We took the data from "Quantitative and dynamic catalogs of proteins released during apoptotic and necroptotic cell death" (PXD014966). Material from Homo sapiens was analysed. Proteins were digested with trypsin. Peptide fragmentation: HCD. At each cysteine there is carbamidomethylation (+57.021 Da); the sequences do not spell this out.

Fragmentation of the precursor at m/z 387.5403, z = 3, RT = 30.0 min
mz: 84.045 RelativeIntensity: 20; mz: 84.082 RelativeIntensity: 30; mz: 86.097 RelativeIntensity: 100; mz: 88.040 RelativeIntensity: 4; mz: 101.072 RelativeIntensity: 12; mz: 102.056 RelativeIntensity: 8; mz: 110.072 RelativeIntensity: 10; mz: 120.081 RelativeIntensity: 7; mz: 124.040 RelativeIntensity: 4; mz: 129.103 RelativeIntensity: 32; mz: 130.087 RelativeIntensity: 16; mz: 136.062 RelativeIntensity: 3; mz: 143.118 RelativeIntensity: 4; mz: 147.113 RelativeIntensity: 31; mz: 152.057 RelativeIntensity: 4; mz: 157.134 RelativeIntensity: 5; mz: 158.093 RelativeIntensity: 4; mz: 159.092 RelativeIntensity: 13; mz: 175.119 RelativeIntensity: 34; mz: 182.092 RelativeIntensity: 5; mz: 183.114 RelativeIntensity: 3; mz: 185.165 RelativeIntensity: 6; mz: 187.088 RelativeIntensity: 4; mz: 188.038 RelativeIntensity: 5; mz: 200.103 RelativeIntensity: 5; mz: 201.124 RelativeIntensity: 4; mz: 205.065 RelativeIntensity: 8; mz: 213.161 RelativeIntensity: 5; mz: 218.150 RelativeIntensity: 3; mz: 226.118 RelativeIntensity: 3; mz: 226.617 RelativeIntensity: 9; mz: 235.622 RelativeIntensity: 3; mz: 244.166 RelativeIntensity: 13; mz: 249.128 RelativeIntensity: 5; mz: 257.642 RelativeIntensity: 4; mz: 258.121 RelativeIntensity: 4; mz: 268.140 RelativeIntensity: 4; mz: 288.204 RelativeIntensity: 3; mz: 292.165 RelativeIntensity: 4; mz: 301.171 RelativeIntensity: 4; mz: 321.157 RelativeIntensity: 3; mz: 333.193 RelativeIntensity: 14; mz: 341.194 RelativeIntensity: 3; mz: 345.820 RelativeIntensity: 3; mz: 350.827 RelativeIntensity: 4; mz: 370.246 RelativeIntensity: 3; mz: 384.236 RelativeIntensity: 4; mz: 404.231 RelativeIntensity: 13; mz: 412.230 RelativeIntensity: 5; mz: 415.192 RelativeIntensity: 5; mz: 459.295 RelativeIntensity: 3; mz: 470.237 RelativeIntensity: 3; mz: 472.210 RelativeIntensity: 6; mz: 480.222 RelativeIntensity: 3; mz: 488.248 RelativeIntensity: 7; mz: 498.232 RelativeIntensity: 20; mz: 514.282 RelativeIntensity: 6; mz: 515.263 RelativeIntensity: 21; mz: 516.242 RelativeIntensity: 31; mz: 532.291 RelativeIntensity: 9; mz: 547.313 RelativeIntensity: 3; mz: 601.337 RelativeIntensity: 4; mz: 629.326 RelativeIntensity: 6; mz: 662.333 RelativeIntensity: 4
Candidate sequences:
1) ERETLQAWK (prob. 99%)
Modifications: none
Molecular formula: C51H81N15O16
Calculated monoisotopic mass: 1159.5986 Da
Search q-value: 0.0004
From protein: N-acylglucosamine 2-epimerase (RENBP, P51606)
Precursor neutral mass: 1159.599 Da
Peaks accounted for:
m/z 147.11: y1
m/z 333.19: y2
m/z 404.23: y3
m/z 532.29: y4
m/z 415.19: b3
m/z 516.24: b4
m/z 629.33: b5
m/z 129.10: y1-H2O
m/z 130.09: y1-NH3
m/z 514.28: y4-H2O
m/z 515.26: y4-NH3
m/z 268.14: b2-H2O
m/z 498.23: b4-H2O
m/z 102.06: a1
m/z 488.25: a4
m/z 200.10: QA internal
m/z 84.05: immonium E-H2O
m/z 84.08: immonium K-NH3
m/z 86.10: immonium L/I
m/z 101.07: immonium Q
m/z 159.09: immonium W